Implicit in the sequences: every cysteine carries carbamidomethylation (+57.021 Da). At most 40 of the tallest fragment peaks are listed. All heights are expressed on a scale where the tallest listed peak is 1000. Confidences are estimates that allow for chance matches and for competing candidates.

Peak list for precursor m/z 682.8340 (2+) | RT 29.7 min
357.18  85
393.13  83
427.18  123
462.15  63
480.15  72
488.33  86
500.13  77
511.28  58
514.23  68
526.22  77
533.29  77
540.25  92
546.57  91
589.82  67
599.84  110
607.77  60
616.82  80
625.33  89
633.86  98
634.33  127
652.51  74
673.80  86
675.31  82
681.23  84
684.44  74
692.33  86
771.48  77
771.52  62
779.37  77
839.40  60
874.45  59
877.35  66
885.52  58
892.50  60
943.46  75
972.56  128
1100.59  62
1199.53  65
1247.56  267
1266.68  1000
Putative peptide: S[Phospho]PQSNSPVLLSR, 0.99
Modifications: phosphorylation on S1
Monoisotopic mass: 1363.6497 Da
Precursor mass error: +2.7 ppm
Intensity explained: 17%
Bonds covered: 5 of 11
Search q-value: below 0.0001
Order not fixed by the main ion series: S1-Q3, P7-V8, L9-R12
Marked peaks:
- y9, 972.56
- y4, 488.33
- b6, 681.23
- y7, 771.48
- b8-H3PO4, 779.37
- y6, 684.44
- b4, 480.15
- b8, 877.35
- y8, 885.52

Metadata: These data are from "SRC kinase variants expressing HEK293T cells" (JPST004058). Species sampled: Homo sapiens. The sample: strain: HEK293T; material: cell lysate; extract: TiO2 phosphopeptide enrichment. Enzymatic digestion was performed using trypsin.